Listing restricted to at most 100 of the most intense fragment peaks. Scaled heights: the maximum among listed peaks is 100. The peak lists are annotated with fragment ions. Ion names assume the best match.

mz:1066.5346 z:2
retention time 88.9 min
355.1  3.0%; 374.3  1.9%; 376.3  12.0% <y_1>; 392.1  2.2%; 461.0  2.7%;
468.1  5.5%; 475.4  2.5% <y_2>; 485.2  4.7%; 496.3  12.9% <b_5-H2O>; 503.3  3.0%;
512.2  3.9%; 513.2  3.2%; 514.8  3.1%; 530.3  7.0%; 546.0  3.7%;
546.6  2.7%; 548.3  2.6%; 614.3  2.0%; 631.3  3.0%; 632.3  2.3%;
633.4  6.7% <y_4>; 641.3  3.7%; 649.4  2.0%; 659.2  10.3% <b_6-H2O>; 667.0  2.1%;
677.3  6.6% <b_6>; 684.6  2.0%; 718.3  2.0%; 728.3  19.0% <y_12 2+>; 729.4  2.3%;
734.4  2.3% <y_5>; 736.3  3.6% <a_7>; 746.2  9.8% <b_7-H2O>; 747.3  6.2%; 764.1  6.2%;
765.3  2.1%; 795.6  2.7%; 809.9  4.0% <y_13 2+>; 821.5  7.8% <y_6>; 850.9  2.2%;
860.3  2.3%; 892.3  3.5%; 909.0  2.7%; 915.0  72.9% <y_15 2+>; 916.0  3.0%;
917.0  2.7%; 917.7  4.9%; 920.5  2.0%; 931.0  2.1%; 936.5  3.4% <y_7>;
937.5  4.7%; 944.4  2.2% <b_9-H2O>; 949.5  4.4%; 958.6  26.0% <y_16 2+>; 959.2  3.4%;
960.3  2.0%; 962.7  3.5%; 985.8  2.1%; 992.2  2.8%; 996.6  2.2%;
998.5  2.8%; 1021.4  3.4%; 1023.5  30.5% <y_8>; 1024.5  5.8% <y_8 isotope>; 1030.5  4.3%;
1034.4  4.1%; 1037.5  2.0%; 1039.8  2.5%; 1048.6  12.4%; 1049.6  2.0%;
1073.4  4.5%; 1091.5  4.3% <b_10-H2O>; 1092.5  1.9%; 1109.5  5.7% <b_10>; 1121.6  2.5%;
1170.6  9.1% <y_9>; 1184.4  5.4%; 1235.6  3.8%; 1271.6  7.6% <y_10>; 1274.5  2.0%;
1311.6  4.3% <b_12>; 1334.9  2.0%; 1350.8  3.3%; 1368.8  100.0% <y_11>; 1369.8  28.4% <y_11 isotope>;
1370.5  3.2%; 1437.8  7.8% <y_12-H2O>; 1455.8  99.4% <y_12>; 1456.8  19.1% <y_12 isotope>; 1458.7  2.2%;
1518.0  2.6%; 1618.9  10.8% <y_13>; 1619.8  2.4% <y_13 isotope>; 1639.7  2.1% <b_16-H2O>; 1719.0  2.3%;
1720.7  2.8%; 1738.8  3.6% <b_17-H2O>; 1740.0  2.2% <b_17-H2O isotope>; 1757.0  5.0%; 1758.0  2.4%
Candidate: ESSPLYSPTFSDSTSAVK(+229.16) (99%)
Elemental formula: C91[13C]4H147N20[15N]O34
Share of listed intensity explained: 71%
Bond coverage: 14 of 17
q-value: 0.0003
From protein: Microtubule-associated protein 1B (MAP1B, P46821)
Protein positions: 1791-1808
Measured neutral mass: 2131.055 Da
Residues whose order the peaks leave open: E1-S2, P4-L5, S15-A16

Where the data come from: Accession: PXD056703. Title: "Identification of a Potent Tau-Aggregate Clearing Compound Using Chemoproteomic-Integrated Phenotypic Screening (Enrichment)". The sample originates from Homo sapiens. Recorded for this sample: strain: SH-SY5Y; material: cell lysate; extract: streptavidin enrichment of probe-labelled proteins. The digestion used trypsin. Fragmentation: CID; instrument: Orbitrap Fusion Lumos. Fragment masses are of low resolution, good to about 0.5 m/z.